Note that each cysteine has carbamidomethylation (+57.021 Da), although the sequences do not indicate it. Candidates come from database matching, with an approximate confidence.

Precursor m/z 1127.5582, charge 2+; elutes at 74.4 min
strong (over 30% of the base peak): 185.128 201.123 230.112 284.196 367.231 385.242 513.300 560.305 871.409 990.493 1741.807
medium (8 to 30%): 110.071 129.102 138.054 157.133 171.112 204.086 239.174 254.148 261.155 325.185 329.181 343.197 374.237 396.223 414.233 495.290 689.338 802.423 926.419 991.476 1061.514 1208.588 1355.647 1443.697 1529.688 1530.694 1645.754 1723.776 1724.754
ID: LAVTQPN(deam)SSFFAGMLEGELNK
Confidence: 99%
Modifications: deamidation on N7 | Theoretical neutral mass: 2253.0987 Da | Mass error: +1.4 ppm | Cleavages seen: 13 of 20 | Protein's organism: Homo sapiens | Observed mass: 2253.102 Da
Marked peaks:
129.102	y1-18
157.133	a2
171.112	int. AV
185.128	b2
201.123	int. VT
230.112	int. TQ
261.155	y2
284.196	b3
329.181	int. VTQ
367.231	b4-18
374.237	y3
385.242	b4
495.290	b5-18
513.300	b5
560.305	y5
689.338	y6
802.423	y7
871.409	y16^2
926.419	y17-18^2
990.493	y9
1061.514	y10
1208.588	y11
1355.647	y12
1723.776	y16-18
1724.754	y16-17
1741.807	y16

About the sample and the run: The sample was prepared from Homo sapiens. Conditions of this sample: material: ejaculated spermatozoa. The proteins were cleaved with trypsin. The experiment used HCD for fragmentation.